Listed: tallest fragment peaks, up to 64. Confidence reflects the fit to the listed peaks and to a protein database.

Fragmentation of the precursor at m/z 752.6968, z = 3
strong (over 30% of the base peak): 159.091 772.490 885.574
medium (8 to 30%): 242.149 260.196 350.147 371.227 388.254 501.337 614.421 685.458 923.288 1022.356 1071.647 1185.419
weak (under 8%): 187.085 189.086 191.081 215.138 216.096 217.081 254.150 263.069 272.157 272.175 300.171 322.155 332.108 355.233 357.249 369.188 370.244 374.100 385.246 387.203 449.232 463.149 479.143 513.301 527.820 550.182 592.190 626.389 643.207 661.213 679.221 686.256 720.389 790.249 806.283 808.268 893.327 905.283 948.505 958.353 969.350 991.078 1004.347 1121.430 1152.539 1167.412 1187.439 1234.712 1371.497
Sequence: SEDM(+15.99)AEEDVYWLSALLQLK
Estimated confidence: secure, 99%
Error: +0.8 ppm | Backbone bonds with an ion: 16 of 18 | Protein's organism: Homo sapiens | Precursor neutral mass: 2255.069 Da | Residues whose order the peaks leave open: S1-E2, L18-K19
Peak labels:
159.091 → imm. W
189.086 → a2
217.081 → b2
242.149 → internal-LQ
254.150 → internal-LSA-18
260.196 → y2
263.069 → internal-DM(+15.99)
272.157 → internal-LSA
272.175 → internal-WL-28
300.171 → internal-WL
322.155 → internal-YW-28
332.108 → b3
350.147 → internal-YW
355.233 → internal-LLQ
369.188 → internal-WLS-18
370.244 → y3-18
371.227 → y3-17
385.246 → internal-LSAL
387.203 → internal-WLS
388.254 → y3
463.149 → internal-EDM(+15.99)A
479.143 → b4
501.337 → y4
527.820 → y9-17^2+
550.182 → b5
614.421 → y5
661.213 → b6-18
679.221 → b6
685.458 → y6
772.490 → y7
790.249 → b7-18
808.268 → b7
885.574 → y8
905.283 → b8-18
923.288 → b8
958.353 → b9-64
1004.347 → b9-18
1022.356 → b9
1071.647 → y9
1121.430 → b10-64
1167.412 → b10-18
1185.419 → b10
1234.712 → y10
1371.497 → b11

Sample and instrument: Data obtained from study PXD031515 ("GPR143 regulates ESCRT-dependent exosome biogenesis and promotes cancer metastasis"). Sample origin: Homo sapiens. Data acquired on Q Exactive.